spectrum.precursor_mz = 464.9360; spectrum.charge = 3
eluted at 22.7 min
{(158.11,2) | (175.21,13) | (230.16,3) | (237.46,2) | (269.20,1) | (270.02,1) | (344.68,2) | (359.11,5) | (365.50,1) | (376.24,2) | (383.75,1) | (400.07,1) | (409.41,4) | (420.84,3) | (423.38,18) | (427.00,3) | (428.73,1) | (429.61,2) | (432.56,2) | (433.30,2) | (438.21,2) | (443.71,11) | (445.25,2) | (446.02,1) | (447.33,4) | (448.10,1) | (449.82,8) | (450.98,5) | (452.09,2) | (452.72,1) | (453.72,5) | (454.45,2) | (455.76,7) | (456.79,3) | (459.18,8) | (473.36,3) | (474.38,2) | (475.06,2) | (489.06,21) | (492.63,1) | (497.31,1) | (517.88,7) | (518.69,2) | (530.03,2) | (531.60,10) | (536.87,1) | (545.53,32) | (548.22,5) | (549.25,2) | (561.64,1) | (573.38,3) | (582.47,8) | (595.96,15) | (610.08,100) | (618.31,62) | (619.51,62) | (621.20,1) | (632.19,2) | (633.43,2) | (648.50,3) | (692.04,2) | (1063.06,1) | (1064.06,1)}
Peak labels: 175.21 (y1); 548.22 (y4); 517.88 (y6^2); 359.11 (b1); 423.38 (b3^2); 489.06 (b4^2); 545.53 (b5^2); 610.08 (b6^2); 459.18 (parent-18^3); 549.25 (y4 13C)
Rank 1: (tmt)-EK(tmt)EMLER - probable
Modifications: a TMT 6/10/11-plex tag on the N-terminus and a TMT 6/10/11-plex tag on K2; Elemental formula: C54[13C]8H107N13[15N]2O18S; Precursor mass error: +1.0 ppm; Intensity explained: 44%; Bonds covered: 5 of 6; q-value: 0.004; From protein: Tyrosine-protein kinase BAZ1B (BAZ1B, Q9UIG0); Neutral mass: 1391.786 Da; Stretches of unproven order: K2-E3

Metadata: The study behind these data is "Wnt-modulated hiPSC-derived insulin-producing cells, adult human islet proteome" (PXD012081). Source species: Homo sapiens. Recorded for this sample: run type: fraction series; material: hiPSC-derived pancreatic endocrine cells and adult pancreatic islets (mixed in TMT pool); extract: basic pH reversed-phase peptide fraction. Enzyme: trypsin. Instrument: Orbitrap Fusion; fragmentation: CID. Low-resolution MS/MS; allow 0.5 m/z on fragment masses.